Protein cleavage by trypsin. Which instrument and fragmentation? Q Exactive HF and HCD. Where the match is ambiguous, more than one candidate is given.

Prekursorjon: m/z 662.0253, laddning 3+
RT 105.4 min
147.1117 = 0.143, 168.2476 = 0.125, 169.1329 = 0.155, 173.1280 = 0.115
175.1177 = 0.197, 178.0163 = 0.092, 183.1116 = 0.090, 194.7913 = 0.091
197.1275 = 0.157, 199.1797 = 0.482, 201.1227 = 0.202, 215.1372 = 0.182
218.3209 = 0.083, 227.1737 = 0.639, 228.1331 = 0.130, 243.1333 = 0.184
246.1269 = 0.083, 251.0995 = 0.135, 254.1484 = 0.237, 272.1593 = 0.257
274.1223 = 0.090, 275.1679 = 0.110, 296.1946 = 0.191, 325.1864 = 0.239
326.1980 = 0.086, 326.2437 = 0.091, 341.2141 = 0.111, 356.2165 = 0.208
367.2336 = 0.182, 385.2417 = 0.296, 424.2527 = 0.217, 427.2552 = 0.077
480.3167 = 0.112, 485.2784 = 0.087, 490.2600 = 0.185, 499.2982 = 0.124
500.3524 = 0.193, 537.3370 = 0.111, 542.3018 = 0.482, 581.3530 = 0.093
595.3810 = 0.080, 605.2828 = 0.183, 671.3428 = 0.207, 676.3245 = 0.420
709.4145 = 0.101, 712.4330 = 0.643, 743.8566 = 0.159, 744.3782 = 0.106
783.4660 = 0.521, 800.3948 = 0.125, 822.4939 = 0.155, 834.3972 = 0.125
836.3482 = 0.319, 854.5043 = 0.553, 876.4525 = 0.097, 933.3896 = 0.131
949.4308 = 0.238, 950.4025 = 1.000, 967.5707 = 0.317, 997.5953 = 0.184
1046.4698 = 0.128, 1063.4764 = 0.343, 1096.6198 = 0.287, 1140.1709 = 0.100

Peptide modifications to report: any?
Yes, the peptide has carbamidomethylation on C13.

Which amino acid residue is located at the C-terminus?
Lysine [K].

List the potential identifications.
ISLALPVGAVINC[Carbamidomethyl]ADNTGAK (confident, 99%)

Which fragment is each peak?
147.1117: y1, 173.1280: a2, 183.1116: b2-H2O, 201.1227: b2, 228.1331: int(VGA), 254.1484: int(PVG), 272.1593: int(SLA), 275.1679: y3, 296.1946: b3-H2O, 325.1864: int(PVGA), 341.2141: int(GAVI), 367.2336: b4-H2O, 385.2417: b4, 424.2527: int(PVGAV), 480.3167: b5-H2O, 490.2600: y5, 537.3370: int(PVGAVI), 595.3810: b6, 605.2828: y6, 676.3245: y7, 743.8566: y15++, 800.3948: y16++, 822.4939: b9, 836.3482: y8, 933.3896: y9-NH3, 950.4025: y9, 1046.4698: y10-NH3, 1063.4764: y10

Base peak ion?
The peak at m/z 950.4025 is y9: the last 9 residues (NCADNTGAK), charge 1+.

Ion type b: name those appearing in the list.
b2, b4, b6 and b9.